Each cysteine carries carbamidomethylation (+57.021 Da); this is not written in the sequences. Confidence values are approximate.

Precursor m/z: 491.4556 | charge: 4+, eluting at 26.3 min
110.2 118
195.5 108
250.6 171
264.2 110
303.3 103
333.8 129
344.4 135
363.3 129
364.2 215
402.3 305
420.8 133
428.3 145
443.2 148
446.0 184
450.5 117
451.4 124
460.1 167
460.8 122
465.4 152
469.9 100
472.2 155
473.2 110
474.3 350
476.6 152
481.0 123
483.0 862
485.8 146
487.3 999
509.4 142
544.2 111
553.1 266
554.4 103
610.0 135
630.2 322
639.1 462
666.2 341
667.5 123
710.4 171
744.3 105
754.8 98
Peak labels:
ion	m/z
immonium H	110.2
b4^2+	264.2
y3	303.3
y6^2+	333.8
b5^2+	344.4
y7^2+	402.3
y8^2+	446.0
prec-H2O^4+	487.3
y10^2+	553.1
y12^2+	639.1
y6	666.2
b6	744.3
Best hit: HQCTCGNTNSHPEHAGR 99%
Chemical formula: C75H115N31O28S2
Calculated monoisotopic mass: 1961.7969 Da
Precursor mass error: -1.8 ppm
Intensity explained: 40%
Bond coverage: 8 of 16
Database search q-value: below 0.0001
Protein's organism: Mus musculus
Neutral mass: 1961.793 Da
Stretches of unproven order: H1-T4, T8-N9, P12-H14, A15-R17

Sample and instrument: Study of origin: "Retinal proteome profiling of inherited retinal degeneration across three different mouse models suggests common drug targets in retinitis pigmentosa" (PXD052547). The biological source of the sample is Mus musculus. Digestion: trypsin. Setup: Orbitrap Fusion Lumos, HCD. Expect fragment mass errors of up to 0.5 m/z.